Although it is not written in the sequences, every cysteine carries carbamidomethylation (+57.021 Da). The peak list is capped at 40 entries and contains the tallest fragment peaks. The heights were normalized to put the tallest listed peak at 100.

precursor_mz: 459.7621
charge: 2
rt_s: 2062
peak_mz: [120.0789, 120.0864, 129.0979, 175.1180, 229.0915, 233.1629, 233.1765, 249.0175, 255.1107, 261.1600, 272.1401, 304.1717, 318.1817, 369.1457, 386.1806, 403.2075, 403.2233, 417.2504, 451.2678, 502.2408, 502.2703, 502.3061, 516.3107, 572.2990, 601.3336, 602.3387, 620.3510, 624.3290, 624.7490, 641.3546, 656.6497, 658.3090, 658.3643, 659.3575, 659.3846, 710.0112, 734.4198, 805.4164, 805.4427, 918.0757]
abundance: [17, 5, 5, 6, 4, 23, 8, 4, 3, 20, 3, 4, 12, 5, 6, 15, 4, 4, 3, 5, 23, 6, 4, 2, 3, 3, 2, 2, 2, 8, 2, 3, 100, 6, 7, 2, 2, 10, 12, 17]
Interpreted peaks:
| m/z | ion |
|---|---|
| 175.1180 | y1+ |
| 403.2075 | y3+ |
| 502.2703 | y4+ |
| 601.3336 | y5+ |
| 658.3643 | y6+ |
| 805.4427 | y7+ |
| 403.2233 | y7++ |
| 261.1600 | b2+ |
| 318.1817 | b3+ |
| 417.2504 | b4+ |
| 516.3107 | b5+ |
| 272.1401 | y2-NH3+ |
| 386.1806 | y3-NH3+ |
| 233.1629 | a2+ |
| 229.0915 | int. NN |
| 120.0789 | F immonium |
Putative IDs: {"LFGVVNNR": "confident, 99%"}
Modified residues: none
Chemical formula: C41H67N13O11
Calculated mass: 917.5083 Da
Precursor error: +1.5 ppm
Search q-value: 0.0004

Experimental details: Digestion: trypsin.